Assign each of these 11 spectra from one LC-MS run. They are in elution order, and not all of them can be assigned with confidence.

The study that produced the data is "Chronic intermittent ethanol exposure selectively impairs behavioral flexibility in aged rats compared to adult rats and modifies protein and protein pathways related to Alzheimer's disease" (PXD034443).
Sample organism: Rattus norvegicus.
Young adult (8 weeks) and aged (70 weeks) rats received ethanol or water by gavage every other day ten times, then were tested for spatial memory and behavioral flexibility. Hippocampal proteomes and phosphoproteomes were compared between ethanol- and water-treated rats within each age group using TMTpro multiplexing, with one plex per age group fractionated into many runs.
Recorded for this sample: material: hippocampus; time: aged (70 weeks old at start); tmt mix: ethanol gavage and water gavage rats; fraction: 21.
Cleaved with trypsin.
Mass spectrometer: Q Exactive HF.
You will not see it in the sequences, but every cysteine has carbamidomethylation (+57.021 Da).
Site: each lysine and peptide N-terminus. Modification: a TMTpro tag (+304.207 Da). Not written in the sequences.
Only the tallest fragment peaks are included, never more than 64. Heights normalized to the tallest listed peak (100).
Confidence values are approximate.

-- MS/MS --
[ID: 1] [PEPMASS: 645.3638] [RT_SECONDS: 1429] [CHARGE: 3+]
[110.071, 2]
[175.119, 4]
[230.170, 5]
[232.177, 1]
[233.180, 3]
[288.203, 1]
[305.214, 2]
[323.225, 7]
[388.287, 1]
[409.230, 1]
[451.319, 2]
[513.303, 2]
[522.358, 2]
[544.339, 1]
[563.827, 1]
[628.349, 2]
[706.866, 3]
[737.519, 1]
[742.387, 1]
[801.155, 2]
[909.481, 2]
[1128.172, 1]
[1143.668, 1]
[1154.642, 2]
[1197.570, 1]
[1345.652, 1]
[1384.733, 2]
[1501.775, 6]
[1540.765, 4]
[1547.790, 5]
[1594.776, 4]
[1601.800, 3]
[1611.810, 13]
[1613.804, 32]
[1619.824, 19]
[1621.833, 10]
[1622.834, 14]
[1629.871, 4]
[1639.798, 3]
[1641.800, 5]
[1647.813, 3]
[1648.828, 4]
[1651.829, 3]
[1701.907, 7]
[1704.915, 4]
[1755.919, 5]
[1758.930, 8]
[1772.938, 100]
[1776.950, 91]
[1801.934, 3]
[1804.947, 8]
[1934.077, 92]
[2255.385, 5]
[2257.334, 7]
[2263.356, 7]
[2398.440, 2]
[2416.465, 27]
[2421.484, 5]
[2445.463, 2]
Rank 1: KHEEEEAK and a sodium ion in place of a proton (+21.982 Da), position not fixed by the fragments - 0.40
Annotated peaks: 451.32 = y1, 522.36 = y2, 909.48 = y5, 1197.57 = y7, 737.52 = b1, 513.30 = b3++, 1154.64 = b4, 706.87 = b6++, 742.39 = b7++, 1934.08 = precursor, 110.07 = imm. H, 305.21 = intact tag

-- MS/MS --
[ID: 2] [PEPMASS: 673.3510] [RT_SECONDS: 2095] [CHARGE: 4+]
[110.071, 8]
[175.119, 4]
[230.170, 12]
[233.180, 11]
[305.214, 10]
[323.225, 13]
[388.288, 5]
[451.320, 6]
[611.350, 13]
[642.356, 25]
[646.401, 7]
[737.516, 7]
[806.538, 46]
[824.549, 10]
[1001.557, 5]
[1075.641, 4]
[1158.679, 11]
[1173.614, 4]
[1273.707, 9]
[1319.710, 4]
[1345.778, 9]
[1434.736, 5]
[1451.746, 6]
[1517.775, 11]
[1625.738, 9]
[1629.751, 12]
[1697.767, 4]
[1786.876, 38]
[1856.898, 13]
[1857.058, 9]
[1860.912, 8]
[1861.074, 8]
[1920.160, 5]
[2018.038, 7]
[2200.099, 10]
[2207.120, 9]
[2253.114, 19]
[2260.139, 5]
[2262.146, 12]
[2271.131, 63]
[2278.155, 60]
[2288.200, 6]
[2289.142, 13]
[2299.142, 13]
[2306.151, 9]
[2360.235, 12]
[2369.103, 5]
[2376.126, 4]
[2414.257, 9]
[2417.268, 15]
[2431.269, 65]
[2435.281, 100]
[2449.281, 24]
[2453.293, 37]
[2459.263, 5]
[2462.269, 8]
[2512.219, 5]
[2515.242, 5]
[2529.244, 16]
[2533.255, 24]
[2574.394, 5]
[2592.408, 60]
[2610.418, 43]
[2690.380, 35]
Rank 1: KS(ph)PGDEDDKDCK - 0.95
Annotated peaks: 451.32 = y1, 611.35 = y2, 1158.68 = y4, 1273.71 = y5, 1517.78 = y7, 1786.88 = y10, 737.52 = b1, 1173.61 = b5, 806.54 = b2-H3PO4, 1075.64 = b5-H3PO4, 1319.71 = b7-H3PO4, 1434.74 = b8-H3PO4, 2690.38 = precursor, 305.21 = intact tag

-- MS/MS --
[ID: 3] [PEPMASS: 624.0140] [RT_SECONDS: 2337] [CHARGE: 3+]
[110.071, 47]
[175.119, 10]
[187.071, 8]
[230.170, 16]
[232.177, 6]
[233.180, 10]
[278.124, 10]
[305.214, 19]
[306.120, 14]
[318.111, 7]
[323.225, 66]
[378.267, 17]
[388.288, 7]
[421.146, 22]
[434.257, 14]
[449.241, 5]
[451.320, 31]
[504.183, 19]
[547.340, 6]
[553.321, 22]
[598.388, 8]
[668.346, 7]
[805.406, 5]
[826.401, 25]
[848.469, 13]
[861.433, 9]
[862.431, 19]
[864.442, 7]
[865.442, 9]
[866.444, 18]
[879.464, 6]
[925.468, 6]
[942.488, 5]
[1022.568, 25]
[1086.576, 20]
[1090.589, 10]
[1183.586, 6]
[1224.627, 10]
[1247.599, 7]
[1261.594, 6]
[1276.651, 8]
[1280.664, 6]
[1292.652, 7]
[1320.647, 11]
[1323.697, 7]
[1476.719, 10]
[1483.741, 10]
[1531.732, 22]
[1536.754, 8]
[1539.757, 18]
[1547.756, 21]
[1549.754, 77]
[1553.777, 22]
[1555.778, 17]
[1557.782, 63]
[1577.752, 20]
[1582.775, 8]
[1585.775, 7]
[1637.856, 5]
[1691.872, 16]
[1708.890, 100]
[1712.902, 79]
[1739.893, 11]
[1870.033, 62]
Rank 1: unassigned

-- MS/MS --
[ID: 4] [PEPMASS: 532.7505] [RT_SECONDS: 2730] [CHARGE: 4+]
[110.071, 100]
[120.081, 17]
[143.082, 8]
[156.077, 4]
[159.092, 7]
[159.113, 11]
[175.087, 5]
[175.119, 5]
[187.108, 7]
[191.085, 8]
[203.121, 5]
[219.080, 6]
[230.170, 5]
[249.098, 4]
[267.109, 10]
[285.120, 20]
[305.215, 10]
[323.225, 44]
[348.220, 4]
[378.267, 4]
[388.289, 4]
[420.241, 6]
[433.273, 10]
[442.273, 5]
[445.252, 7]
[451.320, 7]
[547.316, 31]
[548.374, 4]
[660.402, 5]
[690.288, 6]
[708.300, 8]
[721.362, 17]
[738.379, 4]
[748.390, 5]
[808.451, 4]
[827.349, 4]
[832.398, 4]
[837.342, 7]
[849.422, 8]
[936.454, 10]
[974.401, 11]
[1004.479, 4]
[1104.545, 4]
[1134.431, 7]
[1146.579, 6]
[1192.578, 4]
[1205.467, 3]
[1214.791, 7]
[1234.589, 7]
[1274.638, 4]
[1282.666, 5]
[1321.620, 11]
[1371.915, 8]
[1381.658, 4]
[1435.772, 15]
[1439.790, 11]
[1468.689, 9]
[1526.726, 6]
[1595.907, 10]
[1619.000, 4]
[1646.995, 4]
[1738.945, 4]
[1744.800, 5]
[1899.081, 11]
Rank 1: VSMVTTACHEFFEHE - 0.90
Annotated peaks: 285.12 = y2, 708.30 = y5, 837.34 = y6, 974.40 = y7, 1134.43 = y8, 1205.47 = y9, 267.11 = y2-H2O, 690.29 = y5-H2O, 110.07 = imm. H, 120.08 = imm. F, 305.22 = intact tag

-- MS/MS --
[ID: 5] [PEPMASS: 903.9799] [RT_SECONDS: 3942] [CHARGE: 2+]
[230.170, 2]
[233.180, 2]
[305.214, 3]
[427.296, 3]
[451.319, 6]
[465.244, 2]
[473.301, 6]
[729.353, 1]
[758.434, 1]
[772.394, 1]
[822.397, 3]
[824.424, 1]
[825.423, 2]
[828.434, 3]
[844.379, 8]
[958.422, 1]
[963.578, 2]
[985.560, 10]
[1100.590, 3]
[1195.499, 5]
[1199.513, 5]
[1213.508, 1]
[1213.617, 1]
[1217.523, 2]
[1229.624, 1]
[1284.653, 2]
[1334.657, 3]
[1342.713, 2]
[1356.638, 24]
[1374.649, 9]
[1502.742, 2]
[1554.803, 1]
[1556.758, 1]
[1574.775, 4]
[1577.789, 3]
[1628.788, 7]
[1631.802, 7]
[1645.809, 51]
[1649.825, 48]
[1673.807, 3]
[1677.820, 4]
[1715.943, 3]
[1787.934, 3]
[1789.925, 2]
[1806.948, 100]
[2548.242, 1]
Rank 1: CLEDNLGIDK with a sodium ion in place of a proton (+21.982 Da); the site is not settled - 0.40
Annotated peaks: 451.32 = y1, 963.58 = y6, 1100.59 = y7, 1229.62 = y8, 1342.71 = y9, 465.24 = b1, 844.38 = b4, 958.42 = b5, 1356.64 = b9, 1806.95 = precursor, 305.21 = intact tag

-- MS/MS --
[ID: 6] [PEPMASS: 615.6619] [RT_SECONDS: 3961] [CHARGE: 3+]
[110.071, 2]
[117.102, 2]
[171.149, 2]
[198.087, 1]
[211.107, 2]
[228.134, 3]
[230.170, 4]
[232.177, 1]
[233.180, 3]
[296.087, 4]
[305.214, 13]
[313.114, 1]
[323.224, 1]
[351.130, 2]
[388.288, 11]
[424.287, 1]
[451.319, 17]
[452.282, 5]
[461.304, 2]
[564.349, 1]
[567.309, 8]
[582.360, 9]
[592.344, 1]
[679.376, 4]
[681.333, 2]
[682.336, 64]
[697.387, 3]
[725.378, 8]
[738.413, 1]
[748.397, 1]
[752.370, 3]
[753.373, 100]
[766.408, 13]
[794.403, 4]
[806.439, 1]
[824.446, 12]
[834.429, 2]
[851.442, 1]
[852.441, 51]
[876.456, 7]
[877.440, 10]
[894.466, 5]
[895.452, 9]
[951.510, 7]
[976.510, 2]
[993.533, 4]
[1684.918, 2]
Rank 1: FDDAVVQS(-h2o)DMK - 0.70; alternatively FDDAVVQSD(-h2o)MK - 0.20
Localization is not certain.
Annotated peaks (best match): 451.32 = y1, 582.36 = y2, 697.39 = y3, 766.41 = y4, 894.47 = y5, 993.53 = y6, 452.28 = b1, 567.31 = b2, 682.34 = b3, 753.37 = b4, 852.44 = b5, 951.51 = b6, 564.35 = y2-H2O, 679.38 = y3-H2O, 748.40 = y4-H2O, 876.46 = y5-H2O, 877.44 = y5-NH3, 976.51 = y6-NH3, 834.43 = b5-H2O, 424.29 = a1, 725.38 = a4, 824.45 = a5, 198.09 = int. QS(-h2o), 228.13 = int. VQ, 313.11 = int. QS(-h2o)D, 305.21 = intact tag

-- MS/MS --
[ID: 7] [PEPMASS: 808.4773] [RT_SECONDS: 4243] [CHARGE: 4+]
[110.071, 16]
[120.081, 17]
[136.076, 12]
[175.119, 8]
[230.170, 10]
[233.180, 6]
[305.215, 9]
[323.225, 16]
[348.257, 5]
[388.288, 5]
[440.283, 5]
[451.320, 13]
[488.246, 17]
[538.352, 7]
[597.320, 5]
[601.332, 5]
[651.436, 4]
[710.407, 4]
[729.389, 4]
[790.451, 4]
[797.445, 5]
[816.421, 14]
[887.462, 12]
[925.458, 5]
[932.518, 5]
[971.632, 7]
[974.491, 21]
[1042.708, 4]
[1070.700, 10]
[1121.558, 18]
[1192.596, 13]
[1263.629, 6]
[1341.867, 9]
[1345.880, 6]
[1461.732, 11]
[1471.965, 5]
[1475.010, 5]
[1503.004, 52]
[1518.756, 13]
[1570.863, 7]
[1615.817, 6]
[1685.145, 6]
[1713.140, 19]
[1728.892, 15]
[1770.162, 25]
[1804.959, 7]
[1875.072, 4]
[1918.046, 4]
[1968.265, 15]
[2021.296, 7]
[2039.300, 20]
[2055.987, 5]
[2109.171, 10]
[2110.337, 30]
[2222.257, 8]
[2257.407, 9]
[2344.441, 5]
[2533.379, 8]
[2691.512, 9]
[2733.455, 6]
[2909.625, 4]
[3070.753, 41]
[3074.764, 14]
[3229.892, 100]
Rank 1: GR(me2)GALLAVKPLGPTAAFSASQIPSER - 0.80
Annotated peaks: 175.12 = y1, 488.25 = y4, 601.33 = y5, 729.39 = y6, 816.42 = y7, 887.46 = y8, 974.49 = y9, 1121.56 = y10, 1192.60 = y11, 1263.63 = y12, 1461.73 = y14, 1518.76 = y15, 1728.89 = y17, 971.63 = b7, 1070.70 = b8, 1503.00 = b9, 1713.14 = b11, 1770.16 = b12, 1968.27 = b14, 2039.30 = b15, 2110.34 = b16, 2257.41 = b17, 2344.44 = b18, 2021.30 = b15-H2O, 1042.71 = a8, 1475.01 = a9, 1685.15 = a11, 120.08 = imm. F, 305.22 = intact tag

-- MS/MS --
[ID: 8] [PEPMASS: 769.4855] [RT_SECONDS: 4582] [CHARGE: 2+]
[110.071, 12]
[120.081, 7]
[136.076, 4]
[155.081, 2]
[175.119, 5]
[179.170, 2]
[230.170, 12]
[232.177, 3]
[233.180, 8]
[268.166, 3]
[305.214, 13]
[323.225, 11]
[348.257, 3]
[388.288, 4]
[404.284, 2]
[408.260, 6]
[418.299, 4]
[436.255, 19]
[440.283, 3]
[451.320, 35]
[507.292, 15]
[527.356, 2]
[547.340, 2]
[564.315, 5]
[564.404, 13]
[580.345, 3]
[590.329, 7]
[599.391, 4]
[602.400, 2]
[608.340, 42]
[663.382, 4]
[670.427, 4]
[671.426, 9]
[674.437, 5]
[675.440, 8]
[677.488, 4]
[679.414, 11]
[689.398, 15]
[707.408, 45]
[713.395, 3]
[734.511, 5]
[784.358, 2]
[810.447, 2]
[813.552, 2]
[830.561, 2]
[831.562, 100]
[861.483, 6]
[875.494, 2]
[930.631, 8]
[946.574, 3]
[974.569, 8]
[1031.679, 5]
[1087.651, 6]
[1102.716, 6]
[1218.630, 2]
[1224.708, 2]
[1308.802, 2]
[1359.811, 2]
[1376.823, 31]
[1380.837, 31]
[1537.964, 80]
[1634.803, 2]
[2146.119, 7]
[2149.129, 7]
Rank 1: MATVPGLLK - 0.99
Annotated peaks: 451.32 = y1, 564.40 = y2, 677.49 = y3, 734.51 = y4, 831.56 = y5, 930.63 = y6, 1031.68 = y7, 1102.72 = y8, 436.26 = b1, 507.29 = b2, 608.34 = b3, 707.41 = b4, 861.48 = b6, 974.57 = b7, 1087.65 = b8, 590.33 = b3-H2O, 689.40 = b4-H2O, 408.26 = a1, 580.35 = a3, 679.41 = a4, 946.57 = a7, 1537.96 = precursor, 155.08 = int. PG, 268.17 = int. PGL, 305.21 = intact tag

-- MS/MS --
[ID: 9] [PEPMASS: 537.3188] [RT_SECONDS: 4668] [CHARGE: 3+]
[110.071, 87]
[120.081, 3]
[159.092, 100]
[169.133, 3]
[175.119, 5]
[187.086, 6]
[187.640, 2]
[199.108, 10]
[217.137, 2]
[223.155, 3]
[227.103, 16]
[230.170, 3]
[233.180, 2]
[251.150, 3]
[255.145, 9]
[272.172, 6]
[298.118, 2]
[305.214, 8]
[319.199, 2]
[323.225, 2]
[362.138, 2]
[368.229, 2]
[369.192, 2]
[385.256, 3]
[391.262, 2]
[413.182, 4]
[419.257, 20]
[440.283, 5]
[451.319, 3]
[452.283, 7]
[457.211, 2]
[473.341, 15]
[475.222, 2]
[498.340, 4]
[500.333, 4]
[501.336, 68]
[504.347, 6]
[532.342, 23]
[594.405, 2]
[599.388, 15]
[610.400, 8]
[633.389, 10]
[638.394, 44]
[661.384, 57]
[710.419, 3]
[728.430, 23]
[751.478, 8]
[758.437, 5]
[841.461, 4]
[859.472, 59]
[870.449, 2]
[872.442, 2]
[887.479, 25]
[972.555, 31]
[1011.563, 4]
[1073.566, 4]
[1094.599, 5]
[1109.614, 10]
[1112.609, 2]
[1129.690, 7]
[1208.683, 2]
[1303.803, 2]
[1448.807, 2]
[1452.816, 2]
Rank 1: PVHLMETLLPR - 0.99
Annotated peaks: 175.12 = y1, 272.17 = y2, 385.26 = y3, 498.34 = y4, 599.39 = y5, 728.43 = y6, 859.47 = y7, 972.56 = y8, 1109.61 = y9, 1208.68 = y10, 501.34 = b2, 638.39 = b3, 751.48 = b4, 1011.56 = b6, 1112.61 = b7, 255.15 = y2-NH3, 368.23 = y3-NH3, 710.42 = y6-H2O, 841.46 = y7-H2O, 1094.60 = b7-H2O, 473.34 = a2, 610.40 = a3, 223.16 = int. HL-CO, 251.15 = int. HL, 362.14 = int. MET, 475.22 = int. LMET, 110.07 = imm. H, 305.21 = intact tag

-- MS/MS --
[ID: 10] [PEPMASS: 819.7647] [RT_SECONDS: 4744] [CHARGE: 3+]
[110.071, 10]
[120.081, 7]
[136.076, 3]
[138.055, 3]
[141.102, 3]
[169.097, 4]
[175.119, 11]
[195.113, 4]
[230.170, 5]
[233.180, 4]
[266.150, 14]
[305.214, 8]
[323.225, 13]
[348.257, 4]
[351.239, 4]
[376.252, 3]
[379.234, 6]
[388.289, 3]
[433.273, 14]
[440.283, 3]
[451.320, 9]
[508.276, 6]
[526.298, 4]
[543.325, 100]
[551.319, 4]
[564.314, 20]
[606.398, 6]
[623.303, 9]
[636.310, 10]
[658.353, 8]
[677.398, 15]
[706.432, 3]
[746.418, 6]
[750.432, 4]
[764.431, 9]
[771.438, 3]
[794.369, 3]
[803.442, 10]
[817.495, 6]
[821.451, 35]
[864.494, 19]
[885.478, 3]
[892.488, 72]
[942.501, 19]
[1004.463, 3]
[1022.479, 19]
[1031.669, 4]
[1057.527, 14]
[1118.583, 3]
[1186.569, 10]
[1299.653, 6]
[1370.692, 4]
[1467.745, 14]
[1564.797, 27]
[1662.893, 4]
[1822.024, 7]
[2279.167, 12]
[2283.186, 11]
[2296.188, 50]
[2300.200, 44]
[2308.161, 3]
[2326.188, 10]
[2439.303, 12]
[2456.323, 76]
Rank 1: QMLSGAPPALEN(deam)GNIDPGTLR with an M+1 precursor - 0.90
Annotated peaks: 175.12 = y1, 543.33 = y5, 658.35 = y6, 771.44 = y7, 885.48 = y8, 942.50 = y9, 1057.53 = y10, 1186.57 = y11, 1299.65 = y12, 1370.69 = y13, 1467.75 = y14, 1564.80 = y15, 433.27 = b1, 564.31 = b2, 677.40 = b3, 764.43 = b4, 821.45 = b5, 892.49 = b6, 526.30 = y5-NH3, 746.42 = b4-H2O, 803.44 = b5-H2O, 864.49 = a6, 141.10 = int. AP-CO, 169.10 = int. AP, 195.11 = int. PP, 266.15 = int. APP, 379.23 = int. PPAL, 508.28 = int. PPALE, 623.30 = int. PPALEN(deam), 305.21 = intact tag

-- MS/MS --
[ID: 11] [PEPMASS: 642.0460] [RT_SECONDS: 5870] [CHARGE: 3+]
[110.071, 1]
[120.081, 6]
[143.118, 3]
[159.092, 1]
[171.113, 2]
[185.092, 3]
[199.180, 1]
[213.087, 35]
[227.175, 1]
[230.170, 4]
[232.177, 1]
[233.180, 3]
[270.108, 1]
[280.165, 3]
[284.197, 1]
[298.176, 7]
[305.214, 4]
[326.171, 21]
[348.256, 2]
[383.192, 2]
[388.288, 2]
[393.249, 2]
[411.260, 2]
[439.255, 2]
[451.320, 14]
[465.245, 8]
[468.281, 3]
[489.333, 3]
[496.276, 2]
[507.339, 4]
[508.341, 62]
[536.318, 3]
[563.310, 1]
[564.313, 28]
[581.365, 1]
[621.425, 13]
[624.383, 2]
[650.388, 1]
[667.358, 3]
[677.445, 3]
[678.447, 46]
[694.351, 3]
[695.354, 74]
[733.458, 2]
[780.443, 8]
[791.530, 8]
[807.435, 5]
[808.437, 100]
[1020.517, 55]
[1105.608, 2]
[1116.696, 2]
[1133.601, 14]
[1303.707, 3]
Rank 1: CVMLPDLLGLGK - 0.99
Annotated peaks: 451.32 = y1, 508.34 = y2, 621.43 = y3, 678.45 = y4, 791.53 = y5, 1116.70 = y8, 465.25 = b1, 564.31 = b2, 695.35 = b3, 808.44 = b4, 1020.52 = b6, 1133.60 = b7, 1303.71 = b9, 536.32 = a2, 667.36 = a3, 780.44 = a4, 1105.61 = a7, 143.12 = int. LG-CO, 171.11 = int. LG, 185.09 = int. PD-CO, 199.18 = int. LL-CO, 213.09 = int. PD, 227.18 = int. LL, 284.20 = int. LLG, 326.17 = int. LPD, 439.26 = int. LPDL, 496.28 = int. PDLLG, 305.21 = intact tag